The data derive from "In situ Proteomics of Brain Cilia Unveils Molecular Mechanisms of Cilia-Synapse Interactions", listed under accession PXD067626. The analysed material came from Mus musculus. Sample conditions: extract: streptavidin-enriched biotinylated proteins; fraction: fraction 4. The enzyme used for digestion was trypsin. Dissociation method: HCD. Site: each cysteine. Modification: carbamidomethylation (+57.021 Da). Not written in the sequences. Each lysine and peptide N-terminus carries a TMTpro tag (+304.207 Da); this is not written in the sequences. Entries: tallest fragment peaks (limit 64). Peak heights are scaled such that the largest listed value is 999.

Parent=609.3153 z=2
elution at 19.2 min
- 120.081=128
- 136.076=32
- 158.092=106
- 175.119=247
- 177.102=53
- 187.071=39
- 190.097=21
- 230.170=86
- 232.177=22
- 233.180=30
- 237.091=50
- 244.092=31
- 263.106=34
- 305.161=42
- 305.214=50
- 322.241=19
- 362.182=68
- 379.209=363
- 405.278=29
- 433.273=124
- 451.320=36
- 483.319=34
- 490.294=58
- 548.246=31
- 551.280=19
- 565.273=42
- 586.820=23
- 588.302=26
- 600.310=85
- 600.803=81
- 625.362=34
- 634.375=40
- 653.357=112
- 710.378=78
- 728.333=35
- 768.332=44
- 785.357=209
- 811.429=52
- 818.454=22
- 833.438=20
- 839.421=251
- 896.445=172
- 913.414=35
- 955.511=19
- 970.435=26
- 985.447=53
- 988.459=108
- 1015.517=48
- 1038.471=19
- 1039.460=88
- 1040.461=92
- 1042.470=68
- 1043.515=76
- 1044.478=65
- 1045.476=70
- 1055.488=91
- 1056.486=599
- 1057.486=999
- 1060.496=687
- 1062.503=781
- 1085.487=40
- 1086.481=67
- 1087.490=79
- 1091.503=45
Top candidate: QGYGEGFR [confident, 99%]
Calculated monoisotopic mass: 1216.6161 Da; Precursor mass error: -0.1 ppm; Intensity explained: 36%; Bond coverage: 7 of 7; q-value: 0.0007; Residues the ladder does not order: none
Labelled peaks:
* 175.119 = y1+
* 379.209 = y3+
* 565.273 = y5+
* 728.333 = y6+
* 785.357 = y7+
* 433.273 = b1+
* 490.294 = b2+
* 653.357 = b3+
* 710.378 = b4+
* 839.421 = b5+
* 896.445 = b6+
* 1043.515 = b7+
* 158.092 = y1-NH3+
* 305.161 = y2-NH3+
* 362.182 = y3-NH3+
* 548.246 = y5-NH3+
* 768.332 = y7-NH3+
* 405.278 = a1+
* 625.362 = a3+
* 811.429 = a5+
* 1015.517 = a7+
* 600.310 = precursor-H2O++
* 600.803 = precursor-NH3++
* 244.092 = int. GEG
* 120.081 = F immonium
* 136.076 = Y immonium
* 305.214 = tag ion